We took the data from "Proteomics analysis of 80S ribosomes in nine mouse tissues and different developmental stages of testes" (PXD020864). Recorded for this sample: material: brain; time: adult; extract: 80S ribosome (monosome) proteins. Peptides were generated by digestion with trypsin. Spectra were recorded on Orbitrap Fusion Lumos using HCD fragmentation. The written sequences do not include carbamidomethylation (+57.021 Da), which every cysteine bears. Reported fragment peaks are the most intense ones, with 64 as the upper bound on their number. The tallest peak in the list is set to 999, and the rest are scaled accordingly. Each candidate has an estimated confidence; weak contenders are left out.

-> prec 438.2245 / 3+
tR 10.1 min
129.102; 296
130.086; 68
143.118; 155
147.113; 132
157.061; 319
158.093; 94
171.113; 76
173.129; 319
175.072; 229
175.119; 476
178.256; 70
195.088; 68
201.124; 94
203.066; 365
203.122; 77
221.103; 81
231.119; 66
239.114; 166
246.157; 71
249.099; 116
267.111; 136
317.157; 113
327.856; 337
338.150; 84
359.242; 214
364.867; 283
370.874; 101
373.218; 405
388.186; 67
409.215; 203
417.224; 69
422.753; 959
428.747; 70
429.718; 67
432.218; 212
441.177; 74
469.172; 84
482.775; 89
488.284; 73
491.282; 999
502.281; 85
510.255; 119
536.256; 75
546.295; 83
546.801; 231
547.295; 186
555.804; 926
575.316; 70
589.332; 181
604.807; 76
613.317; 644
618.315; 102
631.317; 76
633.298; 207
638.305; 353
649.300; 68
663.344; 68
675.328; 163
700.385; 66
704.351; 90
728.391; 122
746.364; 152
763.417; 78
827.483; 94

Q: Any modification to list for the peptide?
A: No, none.

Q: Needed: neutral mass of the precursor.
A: 1311.652 Da, i.e. (m/z − 1.00728) × 3.

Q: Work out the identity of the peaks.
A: 158.093 is y1-NH3 | 175.072 is a2 | 175.119 is y1 | 203.066 is b2 | 246.157 is y2 | 327.856 is y8+++ | 359.242 is y3 | 370.874 is y9+++ | 373.218 is y6++ | 409.215 is y10+++ | 422.753 is y7++ | 432.218 is precursor-H2O+++ | 469.172 is b4 | 482.775 is y8-NH3++ | 488.284 is y4 | 491.282 is y8++ | 546.801 is y9-H2O++ | 547.295 is y9-NH3++ | 555.804 is y9++ | 589.332 is y5 | 604.807 is y10-NH3++ | 613.317 is y10++ | 827.483 is y7-NH3

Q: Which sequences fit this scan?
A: SDEHVRTELAR
Estimated confidence: 99%